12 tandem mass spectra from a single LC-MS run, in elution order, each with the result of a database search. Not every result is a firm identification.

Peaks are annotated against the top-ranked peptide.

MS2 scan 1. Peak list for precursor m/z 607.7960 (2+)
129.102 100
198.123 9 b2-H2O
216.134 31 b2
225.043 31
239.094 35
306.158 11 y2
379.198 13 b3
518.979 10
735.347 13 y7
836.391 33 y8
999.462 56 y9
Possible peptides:
#1 SKYTTAAGEMR (prob. 90%)
Monoisotopic mass: 1213.5761 Da

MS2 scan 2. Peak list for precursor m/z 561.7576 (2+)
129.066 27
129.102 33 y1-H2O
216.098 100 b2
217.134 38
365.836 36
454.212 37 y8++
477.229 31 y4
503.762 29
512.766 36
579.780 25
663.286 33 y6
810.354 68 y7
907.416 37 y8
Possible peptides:
#1 TNPFGESENK (prob. 90%)
Monoisotopic mass: 1121.4989 Da
From protein: DCC-interacting protein 13-beta (appl2.L, Q642Q2)
Protein's organism: Xenopus laevis

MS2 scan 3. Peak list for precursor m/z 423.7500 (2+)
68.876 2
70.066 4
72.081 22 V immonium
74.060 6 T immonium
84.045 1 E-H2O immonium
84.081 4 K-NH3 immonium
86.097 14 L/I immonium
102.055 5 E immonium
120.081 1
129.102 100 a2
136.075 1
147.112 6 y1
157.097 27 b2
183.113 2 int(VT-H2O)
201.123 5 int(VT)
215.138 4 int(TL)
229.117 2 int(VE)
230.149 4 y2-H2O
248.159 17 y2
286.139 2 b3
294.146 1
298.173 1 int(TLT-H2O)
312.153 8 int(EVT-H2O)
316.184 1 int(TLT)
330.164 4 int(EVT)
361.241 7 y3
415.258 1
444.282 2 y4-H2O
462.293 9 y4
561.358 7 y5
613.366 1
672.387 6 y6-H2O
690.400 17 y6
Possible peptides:
#1 GVEVTLTK (prob. 99%)
Monoisotopic mass: 845.4858 Da
From protein: NudC domain-containing protein 1 (nudcd1, Q7T0S2)
Protein's organism: Xenopus laevis

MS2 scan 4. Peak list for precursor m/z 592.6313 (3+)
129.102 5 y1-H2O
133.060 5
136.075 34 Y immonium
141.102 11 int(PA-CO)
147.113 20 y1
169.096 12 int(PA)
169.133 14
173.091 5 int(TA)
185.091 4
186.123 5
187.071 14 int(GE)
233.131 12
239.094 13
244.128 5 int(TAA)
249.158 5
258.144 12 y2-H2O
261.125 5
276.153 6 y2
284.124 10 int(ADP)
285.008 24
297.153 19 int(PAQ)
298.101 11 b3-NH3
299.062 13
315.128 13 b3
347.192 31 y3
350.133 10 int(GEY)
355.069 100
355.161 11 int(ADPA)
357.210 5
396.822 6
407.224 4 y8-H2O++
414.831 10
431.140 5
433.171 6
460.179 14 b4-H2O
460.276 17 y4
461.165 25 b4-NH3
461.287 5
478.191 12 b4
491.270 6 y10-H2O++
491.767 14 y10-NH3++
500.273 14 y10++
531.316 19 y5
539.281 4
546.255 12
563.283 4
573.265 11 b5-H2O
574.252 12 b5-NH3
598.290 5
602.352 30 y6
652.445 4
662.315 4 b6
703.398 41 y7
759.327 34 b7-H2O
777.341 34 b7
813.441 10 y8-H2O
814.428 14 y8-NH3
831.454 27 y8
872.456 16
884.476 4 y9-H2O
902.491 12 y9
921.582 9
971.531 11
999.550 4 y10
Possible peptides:
#1 QGEYIADPAQTAAIAEK (prob. 99%)
Monoisotopic mass: 1774.8737 Da

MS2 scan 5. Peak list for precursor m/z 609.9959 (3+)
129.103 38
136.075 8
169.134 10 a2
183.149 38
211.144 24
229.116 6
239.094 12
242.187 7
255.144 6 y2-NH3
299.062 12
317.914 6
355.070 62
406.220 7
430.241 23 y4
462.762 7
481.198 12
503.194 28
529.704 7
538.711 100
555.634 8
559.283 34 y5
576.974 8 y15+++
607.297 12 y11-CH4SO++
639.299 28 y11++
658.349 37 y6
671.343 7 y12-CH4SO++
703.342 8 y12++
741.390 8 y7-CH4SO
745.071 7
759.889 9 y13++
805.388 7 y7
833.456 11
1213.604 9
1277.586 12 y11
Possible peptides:
#1 VPILKPM(ox)DLM(ox)VEASPR (prob. 90%)
Monoisotopic mass: 1826.9634 Da

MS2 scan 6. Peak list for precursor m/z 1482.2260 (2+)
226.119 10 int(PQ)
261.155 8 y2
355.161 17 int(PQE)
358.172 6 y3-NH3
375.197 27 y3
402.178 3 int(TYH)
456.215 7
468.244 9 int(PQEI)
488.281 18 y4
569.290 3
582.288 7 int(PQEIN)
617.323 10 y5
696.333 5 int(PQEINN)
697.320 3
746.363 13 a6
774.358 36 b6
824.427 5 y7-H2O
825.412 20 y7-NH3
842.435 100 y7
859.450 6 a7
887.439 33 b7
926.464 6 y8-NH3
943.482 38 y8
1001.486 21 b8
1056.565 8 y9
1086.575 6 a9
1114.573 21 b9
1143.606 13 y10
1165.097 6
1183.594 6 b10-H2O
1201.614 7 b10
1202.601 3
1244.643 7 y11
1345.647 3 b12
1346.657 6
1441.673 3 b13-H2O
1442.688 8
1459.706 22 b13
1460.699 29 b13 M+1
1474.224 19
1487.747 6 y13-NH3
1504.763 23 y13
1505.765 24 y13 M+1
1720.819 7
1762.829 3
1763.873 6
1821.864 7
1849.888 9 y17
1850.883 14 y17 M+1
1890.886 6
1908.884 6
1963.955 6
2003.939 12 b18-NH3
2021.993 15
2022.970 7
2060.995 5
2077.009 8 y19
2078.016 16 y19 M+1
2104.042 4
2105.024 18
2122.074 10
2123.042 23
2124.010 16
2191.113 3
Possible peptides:
#1 IMQTYHINISGSNPYTSITPQEINNK (prob. 99%)
Monoisotopic mass: 2962.4495 Da

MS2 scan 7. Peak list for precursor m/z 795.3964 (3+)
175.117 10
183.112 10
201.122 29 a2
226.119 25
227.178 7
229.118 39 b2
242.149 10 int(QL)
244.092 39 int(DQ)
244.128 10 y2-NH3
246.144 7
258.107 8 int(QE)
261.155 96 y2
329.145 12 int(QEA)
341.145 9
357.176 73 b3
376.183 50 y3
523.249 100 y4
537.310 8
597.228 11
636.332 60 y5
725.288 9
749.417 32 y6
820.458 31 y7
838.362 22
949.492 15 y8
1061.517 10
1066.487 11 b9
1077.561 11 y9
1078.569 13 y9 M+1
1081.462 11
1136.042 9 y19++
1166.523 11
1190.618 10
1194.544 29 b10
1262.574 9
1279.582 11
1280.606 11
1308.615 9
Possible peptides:
#1 IDQLESDHQQIQEALIFDNK (prob. 99%)
Monoisotopic mass: 2383.1656 Da

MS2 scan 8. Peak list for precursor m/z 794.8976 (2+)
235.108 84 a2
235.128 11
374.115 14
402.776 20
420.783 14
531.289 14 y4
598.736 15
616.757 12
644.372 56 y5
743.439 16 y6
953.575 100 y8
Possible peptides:
#1 DFEEDPLVLNEIR (prob. 90%)
Monoisotopic mass: 1587.7781 Da

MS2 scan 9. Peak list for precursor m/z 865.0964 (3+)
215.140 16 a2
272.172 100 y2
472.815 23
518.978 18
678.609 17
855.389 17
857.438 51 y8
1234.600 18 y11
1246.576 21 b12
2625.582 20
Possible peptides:
#1 EIAVGNSEGEIFIYDVGEQTAVPR (prob. 60%)

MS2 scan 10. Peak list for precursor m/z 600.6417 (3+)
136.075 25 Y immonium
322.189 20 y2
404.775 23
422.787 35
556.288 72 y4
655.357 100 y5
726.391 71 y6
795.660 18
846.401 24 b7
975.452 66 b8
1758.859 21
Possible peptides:
#1 HLFIDGYEVAVAYFR (prob. 90%)
Monoisotopic mass: 1798.9043 Da

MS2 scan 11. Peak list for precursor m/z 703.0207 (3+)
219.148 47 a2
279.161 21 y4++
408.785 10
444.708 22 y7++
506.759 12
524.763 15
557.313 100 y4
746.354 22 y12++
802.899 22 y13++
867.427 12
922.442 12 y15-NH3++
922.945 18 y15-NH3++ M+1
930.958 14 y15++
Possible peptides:
#1 FVQQLLDLFDSEDPRER (prob. 90%)
Monoisotopic mass: 2106.0382 Da

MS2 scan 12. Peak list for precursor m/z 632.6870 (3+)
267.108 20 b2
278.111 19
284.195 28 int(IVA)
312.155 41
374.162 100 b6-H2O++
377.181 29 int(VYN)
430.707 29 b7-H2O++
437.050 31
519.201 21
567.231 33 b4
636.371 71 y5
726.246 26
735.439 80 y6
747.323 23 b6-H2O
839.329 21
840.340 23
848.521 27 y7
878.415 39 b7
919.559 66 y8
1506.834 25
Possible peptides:
#1 EHWNPTIVALVYNVLK (prob. 90%)
Monoisotopic mass: 1895.0305 Da

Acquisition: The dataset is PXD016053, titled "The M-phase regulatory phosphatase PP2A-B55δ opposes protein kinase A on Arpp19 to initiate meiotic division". Sample source (organism): Xenopus laevis. The study asks which phosphatase dephosphorylates Arpp19 at serine 109 to release Xenopus oocytes from prophase arrest in response to progesterone, and identifies PP2A-B55δ. Proteomic analysis by LC-MS/MS was used in support of this work. Proteins trypsin-digested overnight, desalted on ZipTip C18; nanoLC (50 cm PepMap C18, 98 min gradient) on Q Exactive Plus, full scan 70,000 resolution, HCD Top20 data-dependent MS/MS. The proteins were cleaved with trypsin. Tandem mass spectra were obtained on Q Exactive Plus.